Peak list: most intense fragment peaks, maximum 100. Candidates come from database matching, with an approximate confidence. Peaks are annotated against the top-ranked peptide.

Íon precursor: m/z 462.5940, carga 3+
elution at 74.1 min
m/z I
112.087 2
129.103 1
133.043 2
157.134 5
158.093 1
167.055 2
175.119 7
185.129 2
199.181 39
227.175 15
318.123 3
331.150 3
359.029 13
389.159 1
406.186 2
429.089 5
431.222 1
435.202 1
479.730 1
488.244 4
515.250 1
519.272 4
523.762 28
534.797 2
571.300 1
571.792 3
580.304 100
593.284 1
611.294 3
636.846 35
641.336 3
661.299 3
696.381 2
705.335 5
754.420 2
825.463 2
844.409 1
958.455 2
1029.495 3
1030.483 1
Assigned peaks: {"175.119": "y1", "406.186": "y3", "519.272": "y4", "705.335": "y6", "431.222": "y7^2", "488.244": "y8^2", "523.762": "y9^2", "580.304": "y10^2", "636.846": "y11^2", "227.175": "b2", "158.093": "y1-17", "318.123": "y2-17", "389.159": "y3-17", "844.409": "y7-17", "958.455": "y8-17", "479.730": "y8-17^2", "1029.495": "y9-17", "515.250": "y9-17^2", "571.300": "y10-18^2", "571.792": "y10-17^2", "199.181": "a2", "157.134": "int(IA-28)", "185.129": "int(IA)", "112.087": "imm R-17", "133.043": "imm C(cam)"}
Leading candidate: ILIANRGEIAC[Carbamidomethyl]R [0.99]
Modified residues: carbamidomethylation on C11; Elemental formula: C58H104N20O17S; Calculated monoisotopic mass: 1384.7609 Da; Precursor mass error: -0.5 ppm; Share of listed intensity explained: 86%; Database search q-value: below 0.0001; Protein's organism: Caenorhabditis elegans; Neutral mass: 1384.760 Da

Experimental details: The sample under study is from Caenorhabditis elegans. Sample details: material: whole animals, neuronal proteins labelled by TurboID; genotype: pan-neuronal pkc-1(A160E) gain of function; pan-neuronal TurboID; time: young adult; extract: streptavidin-enriched proteins, total peptides. Digestion of the proteins employed trypsin. For these measurements the instrument was Q Exactive HF and fragmentation was done by HCD.